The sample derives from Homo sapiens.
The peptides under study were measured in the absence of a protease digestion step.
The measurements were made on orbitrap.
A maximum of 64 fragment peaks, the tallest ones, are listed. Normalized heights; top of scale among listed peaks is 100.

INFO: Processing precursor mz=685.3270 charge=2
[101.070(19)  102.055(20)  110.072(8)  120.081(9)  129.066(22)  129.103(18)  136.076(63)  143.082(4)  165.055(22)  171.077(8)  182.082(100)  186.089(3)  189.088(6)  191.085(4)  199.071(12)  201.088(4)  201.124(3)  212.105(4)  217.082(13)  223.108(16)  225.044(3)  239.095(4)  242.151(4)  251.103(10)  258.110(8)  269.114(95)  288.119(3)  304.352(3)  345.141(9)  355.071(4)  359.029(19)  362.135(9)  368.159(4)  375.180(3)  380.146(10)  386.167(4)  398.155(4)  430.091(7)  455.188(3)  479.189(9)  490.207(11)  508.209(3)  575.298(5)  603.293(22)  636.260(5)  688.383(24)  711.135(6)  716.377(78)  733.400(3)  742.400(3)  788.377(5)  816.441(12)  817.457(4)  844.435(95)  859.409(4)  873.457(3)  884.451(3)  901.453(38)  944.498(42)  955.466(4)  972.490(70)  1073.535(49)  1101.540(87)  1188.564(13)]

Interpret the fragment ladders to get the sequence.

From precursor m/z 685.3270 and charge 2+, the neutral mass comes to 1368.639 Da.

y ladder from the C-terminus, baseline water + proton = 19.018:
y1 182.082: +163.064 = Y
y2 269.114: +87.032 = S
y3 398.155: +129.041 = E
MH+ - last y ion: 971.49 = a gap (residues unknown)

b series, read from the N-terminus, starting from a proton (1.007):
b? 375.180: +374.173 = a gap (residues unknown)
b? 490.207: +115.027 = D
b? 603.293: +113.086 = L/I
b? 716.377: +113.084 = L/I
b? 844.435: +128.058 = Q
b? 901.453: +57.018 = G
b? 972.490: +71.037 = A
b? 1101.540: +129.050 = E
b? 1188.564: +87.024 = S
From the final b ion to the full peptide (MH+, water subtracted): 163.07 = Y

Sequence with mass gaps: {374.173}DLLQGAESY. Mass does not tell L from I, so L stands for either.

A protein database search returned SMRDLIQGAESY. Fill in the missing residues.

374.173: SMR, 374.174 by calculation
Its calculated mass is 1368.634 Da, and the precursor gives 1368.639.

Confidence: 99%
Annotation: 182.082 y1, 269.114 y2, 844.435 b7, 1101.540 b10, 716.377 b6, 972.490 b9, 136.076 Y immonium, 1073.535 a10, 944.498 a9, 901.453 b8, 688.383 a6, 603.293 b5, 129.066 int. GA, 102.055 E immonium, 101.070 Q immonium, 1188.564 b11, 217.082 int. ES, 199.071 int. ES-H2O, 816.441 a7, 490.207 b4, 380.146 y3-H2O, 251.103 y2-H2O, 345.141 int. GAES, 258.110 int. GAE, 189.088 int. ES-CO, 636.260 y6-H2O, 575.298 a5, 201.088 int. AE, 242.151 int. IQ, 398.155 y3, 955.466 b9-NH3, 386.167 int. QGAE, 191.085 a2, 288.119 int. AES, 873.457 a8, 375.180 b3, 508.209 y5-H2O, 186.089 int. QG